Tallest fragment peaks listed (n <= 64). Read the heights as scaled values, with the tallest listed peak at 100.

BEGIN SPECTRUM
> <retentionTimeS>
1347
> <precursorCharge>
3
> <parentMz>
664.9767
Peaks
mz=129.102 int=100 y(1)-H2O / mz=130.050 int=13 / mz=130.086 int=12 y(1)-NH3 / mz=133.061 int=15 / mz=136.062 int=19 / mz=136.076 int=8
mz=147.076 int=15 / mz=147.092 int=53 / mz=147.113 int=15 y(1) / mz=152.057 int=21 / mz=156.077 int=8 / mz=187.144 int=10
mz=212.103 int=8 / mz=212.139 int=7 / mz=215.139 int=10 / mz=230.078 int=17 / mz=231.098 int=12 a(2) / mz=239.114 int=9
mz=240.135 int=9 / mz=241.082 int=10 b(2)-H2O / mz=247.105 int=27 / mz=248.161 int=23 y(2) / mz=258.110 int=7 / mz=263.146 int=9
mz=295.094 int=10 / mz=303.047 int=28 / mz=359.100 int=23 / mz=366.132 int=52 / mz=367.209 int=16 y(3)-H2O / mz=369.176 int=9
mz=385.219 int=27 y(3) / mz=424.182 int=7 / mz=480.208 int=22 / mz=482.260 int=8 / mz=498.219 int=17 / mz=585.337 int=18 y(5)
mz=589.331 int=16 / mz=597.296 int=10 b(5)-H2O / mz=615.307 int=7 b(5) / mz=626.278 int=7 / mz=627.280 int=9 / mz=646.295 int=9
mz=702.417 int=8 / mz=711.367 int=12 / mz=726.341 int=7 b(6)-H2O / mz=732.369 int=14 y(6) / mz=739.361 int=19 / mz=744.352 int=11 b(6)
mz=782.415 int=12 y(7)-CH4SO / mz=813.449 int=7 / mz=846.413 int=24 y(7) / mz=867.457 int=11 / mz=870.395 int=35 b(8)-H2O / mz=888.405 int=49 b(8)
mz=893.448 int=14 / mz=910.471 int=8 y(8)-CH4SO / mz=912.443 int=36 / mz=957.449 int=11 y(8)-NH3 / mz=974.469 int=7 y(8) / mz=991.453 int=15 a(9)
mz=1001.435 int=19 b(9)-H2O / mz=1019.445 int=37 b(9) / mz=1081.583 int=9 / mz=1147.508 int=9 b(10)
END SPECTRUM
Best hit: EESRLESGMQNM(ox)SIHTK - 99%
Modifications: oxidation on M12
Elemental formula: C79H133N25O31S2
Monoisotopic mass: 1991.9041 Da
Error: +2.1 ppm
Source protein: Keratin, type II cytoskeletal 8 (KRT8, P05787)
Position in protein: 398-414
Measured neutral mass: 1991.908 Da

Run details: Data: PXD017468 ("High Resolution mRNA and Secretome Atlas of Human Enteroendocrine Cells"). Organism(s): Homo sapiens. Sample conditions: material: organoid conditioned medium; treatment: forskolin; dose: 10 µM; time: 24 h secretion after 5 days differentiation; extract: 10 kDa filtrate, endogenous peptides. The sample was digested using trypsin. MS instrument: Q Exactive HF | fragmentation: HCD.